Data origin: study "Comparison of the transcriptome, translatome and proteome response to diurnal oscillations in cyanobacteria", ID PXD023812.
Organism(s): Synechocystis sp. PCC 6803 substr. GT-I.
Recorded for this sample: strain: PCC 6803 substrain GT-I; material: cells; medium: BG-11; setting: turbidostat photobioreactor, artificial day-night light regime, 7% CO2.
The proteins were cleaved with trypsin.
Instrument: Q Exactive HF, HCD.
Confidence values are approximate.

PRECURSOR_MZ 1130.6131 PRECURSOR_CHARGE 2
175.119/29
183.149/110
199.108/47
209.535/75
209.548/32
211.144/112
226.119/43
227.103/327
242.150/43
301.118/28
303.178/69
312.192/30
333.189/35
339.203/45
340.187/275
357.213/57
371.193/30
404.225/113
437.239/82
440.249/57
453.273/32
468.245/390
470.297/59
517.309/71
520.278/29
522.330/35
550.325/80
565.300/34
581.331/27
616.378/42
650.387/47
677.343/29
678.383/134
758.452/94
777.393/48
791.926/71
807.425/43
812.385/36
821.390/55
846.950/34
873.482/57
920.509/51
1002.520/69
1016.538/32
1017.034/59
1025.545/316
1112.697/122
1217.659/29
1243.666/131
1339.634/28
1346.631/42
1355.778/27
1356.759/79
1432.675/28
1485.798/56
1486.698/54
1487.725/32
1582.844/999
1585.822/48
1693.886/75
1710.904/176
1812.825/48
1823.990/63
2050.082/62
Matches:
- PIPEIQPELIQEDAAVIATGR (secure, 99%)
PTMs: none | Formula: C100H166N26O33 | Calculated mass: 2259.2111 Da | Precursor mass error: +0.3 ppm | Explained intensity: 80% | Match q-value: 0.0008 | From protein: Malic enzyme (me, P72661) | Organism: Synechocystis sp. | Stretches of unproven order: P1-I2, P3-E4, I10-Q11, T19-G20
Assigned peaks: 175.119: y1 +R, 333.189: y3 +TG, 404.225: y4 +A, 517.309: y5 +I, 616.378: y6 +V, 758.452: y8 +AA, 873.482: y9 +D, 1002.520: y10 +E, 1243.666: y12 +IQ, 1356.759: y13 +L, 1485.798: y14 +E, 1582.844: y15 +P, 791.926: y15++, 1710.904: y16 +Q, 1823.990: y17 +I, 2050.082: y19 +PE, 1025.545: y19++, 211.144: b2 +PI, 437.239: b4 +PE, 550.325: b5 +I, 678.383: b6 +Q, 1693.886: y16-NH3, 846.950: y16-H2O++, 1016.538: y19-H2O++, 1017.034: y19-NH3++, 183.149: a2, 522.330: a5, 650.387: a6, 199.108: int PE-CO, 226.119: int QP, 227.103: int PE, 242.150: int IQ, 339.203: int IQP, 340.187: int IPE, 371.193: int EIQ, 453.273: int IPEI, 468.245: int PEIQ, 565.300: int PEIQP, 581.331: int PELIQ